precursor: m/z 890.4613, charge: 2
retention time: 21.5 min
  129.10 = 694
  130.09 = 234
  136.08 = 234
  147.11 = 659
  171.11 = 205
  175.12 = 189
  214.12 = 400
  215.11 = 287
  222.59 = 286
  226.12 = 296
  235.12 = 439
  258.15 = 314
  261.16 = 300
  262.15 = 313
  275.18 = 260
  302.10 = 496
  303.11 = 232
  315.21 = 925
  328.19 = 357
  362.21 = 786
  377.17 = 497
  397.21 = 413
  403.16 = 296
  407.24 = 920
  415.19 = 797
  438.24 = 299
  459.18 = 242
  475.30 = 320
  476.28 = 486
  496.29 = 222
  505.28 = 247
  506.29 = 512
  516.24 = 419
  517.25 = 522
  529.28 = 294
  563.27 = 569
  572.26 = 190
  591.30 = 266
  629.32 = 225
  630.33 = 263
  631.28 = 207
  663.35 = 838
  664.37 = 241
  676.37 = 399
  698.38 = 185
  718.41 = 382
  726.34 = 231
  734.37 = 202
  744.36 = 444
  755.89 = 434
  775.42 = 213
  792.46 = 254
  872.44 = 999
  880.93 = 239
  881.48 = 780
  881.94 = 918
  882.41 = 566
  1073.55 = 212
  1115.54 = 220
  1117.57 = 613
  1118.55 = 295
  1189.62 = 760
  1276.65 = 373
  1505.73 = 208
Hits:
  TPAPHSPWTAAPQYQK | 0.90
Mass error: +19.1 ppm
Explained intensity: 32%
Protein: N-acetylglucosamine-6-sulfatase (GNS, P15586)
Peak annotations:
* 129.10 = y1-H2O
* 130.09 = y1-NH3
* 136.08 = immonium Y
* 147.11 = y1
* 171.11 = a2
* 258.15 = y2-NH3
* 275.18 = y2
* 438.24 = y3
* 517.25 = int. PQYQ
* 591.30 = b6
* 663.35 = y5
* 744.36 = b14-H2O 2+
* 755.89 = y13 2+
* 881.94 = prec-NH3 2+
* 1117.57 = b11
* 1189.62 = y10
* 1276.65 = y11
* 1505.73 = b14

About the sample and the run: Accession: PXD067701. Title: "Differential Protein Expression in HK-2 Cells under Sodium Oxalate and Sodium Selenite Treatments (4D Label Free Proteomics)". The sample comes from Homo sapiens. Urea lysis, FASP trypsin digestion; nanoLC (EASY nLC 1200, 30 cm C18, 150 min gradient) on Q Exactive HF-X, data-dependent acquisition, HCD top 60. Sample details: strain: HK-2; material: cells; treatment: sodium oxalate. Proteolysis: trypsin. Peptide fragmentation: HCD.